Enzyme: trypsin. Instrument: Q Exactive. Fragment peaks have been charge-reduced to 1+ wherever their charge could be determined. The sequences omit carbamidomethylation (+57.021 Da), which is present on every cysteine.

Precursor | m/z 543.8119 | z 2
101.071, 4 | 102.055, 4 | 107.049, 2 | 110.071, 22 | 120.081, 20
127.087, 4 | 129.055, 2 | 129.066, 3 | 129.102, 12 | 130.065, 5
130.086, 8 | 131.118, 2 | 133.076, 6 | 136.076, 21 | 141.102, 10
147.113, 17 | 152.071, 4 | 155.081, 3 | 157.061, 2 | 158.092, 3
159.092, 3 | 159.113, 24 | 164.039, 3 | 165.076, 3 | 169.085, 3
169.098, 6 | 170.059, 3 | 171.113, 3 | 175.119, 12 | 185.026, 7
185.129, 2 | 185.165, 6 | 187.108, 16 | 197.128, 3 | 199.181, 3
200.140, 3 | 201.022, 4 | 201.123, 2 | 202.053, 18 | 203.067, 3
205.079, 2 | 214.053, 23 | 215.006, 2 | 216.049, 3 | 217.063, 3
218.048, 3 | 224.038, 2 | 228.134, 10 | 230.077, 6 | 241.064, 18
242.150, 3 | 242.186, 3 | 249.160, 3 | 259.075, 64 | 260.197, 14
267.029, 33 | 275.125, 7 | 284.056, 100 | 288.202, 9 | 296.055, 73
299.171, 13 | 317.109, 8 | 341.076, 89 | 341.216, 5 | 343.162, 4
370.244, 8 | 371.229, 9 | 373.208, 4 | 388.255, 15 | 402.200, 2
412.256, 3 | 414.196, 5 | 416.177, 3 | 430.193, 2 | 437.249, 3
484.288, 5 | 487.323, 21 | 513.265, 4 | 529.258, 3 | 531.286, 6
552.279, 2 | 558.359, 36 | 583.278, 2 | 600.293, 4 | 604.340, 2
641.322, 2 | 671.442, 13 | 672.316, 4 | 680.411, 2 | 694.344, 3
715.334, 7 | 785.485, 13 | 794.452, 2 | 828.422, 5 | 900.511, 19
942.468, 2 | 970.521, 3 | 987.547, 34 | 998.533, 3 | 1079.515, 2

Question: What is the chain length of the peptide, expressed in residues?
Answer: 10 residues long.

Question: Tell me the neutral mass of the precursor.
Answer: Using (m/z − 1.00728) × 2, the mass is 1085.609 Da.

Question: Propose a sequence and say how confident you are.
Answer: VSDNLAVQLK
Match confidence: secure

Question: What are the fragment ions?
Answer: 101.071 [imm(Q)], 129.102 [y1-H2O], 130.086 [y1-NH3], 147.113 [y1], 159.113 [a2], 169.098 [b2-H2O], 187.108 [b2], 242.186 [y2-H2O], 260.197 [y2], 299.171 [int. NLA], 317.109 [int. SDN], 341.216 [int. VQL], 343.162 [int. DNL], 370.244 [y3-H2O], 371.229 [y3-NH3], 388.255 [y3], 412.256 [int. LAVQ], 414.196 [int. DNLA], 416.177 [b4], 430.193 [int. SDNL], 487.323 [y4], 529.258 [b5], 558.359 [y5], 583.278 [b6-NH3], 600.293 [b6], 671.442 [y6], 785.485 [y7], 900.511 [y8], 970.521 [y9-NH3], 987.547 [y9]